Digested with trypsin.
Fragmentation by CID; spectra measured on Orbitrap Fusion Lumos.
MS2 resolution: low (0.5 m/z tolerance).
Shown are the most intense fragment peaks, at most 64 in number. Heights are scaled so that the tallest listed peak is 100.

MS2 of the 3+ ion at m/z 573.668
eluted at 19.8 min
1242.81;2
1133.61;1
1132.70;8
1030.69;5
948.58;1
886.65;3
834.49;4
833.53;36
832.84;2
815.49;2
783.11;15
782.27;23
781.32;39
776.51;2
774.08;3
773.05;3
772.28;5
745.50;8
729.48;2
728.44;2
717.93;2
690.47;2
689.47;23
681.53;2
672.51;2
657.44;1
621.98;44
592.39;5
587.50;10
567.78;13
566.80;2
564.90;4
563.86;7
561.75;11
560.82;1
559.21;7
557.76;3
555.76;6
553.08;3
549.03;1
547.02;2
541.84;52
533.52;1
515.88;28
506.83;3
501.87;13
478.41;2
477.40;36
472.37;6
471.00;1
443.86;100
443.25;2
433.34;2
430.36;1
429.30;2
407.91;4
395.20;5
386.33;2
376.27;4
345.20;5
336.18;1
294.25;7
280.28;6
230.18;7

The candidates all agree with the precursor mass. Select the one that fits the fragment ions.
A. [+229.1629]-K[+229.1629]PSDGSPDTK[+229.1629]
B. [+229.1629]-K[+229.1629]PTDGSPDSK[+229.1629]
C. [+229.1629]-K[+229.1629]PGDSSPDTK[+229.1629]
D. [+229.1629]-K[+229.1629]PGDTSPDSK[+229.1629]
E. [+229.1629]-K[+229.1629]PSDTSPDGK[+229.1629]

A. Matched b and y fragment ions: 22 for A, 6 for B, 17 for C, 6 for D and 12 for E.

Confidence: 99%
Peaks accounted for: 443.86 -> b4^2, 621.98 -> b8^2, 833.53 -> y6, 477.40 -> y2, 515.88 -> b6^2, 689.47 -> y4, 567.78 -> precursor-H2O^3, 587.50 -> b1, 1132.70 -> y9, 294.25 -> b1^2, 472.37 -> b5^2, 1030.69 -> b6, 345.20 -> y4^2, 592.39 -> y3, 834.49 -> y6 13C, 376.27 -> y1, 886.65 -> b4, 506.83 -> b6-H2O^2, 776.51 -> y5, 566.80 -> y9^2, 478.41 -> y2 13C, 386.33 -> b3^2, 690.47 -> y4 13C, 1133.61 -> y9 13C, 948.58 -> y7